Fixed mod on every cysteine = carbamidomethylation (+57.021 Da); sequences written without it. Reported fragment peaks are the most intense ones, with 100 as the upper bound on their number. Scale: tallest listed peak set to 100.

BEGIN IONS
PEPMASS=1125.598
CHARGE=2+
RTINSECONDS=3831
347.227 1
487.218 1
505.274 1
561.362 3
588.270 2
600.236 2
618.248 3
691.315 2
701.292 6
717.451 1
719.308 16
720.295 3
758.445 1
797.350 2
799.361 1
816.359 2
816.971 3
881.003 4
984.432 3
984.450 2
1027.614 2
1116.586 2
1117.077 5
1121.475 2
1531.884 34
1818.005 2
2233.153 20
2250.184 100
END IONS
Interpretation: MTEAGQTPPAPAAPAAAGVTLTVK [90%]
Modifications: none
Elemental formula: C98H164N26O32S
Calculated monoisotopic mass: 2249.1726 Da
Precursor neutral mass: 2249.181 Da
Matched peaks:
ion	m/z
y3	347.227
y5	561.362
y7	717.451
y11	1027.614
y17	1531.884
y18++	816.971
y19++	881.003
y20	1818.005
b6	618.248
b7	719.308
b8	816.359
b10	984.450
b6-H2O	600.236
b7-H2O	701.292
prec-H2O++	1116.586
prec-NH3++	1117.077
prec	2250.184

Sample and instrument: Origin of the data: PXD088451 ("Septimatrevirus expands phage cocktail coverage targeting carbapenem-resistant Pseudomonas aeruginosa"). The enzyme used for digestion was trypsin. Measurements were performed with timsTOF HT as the instrument.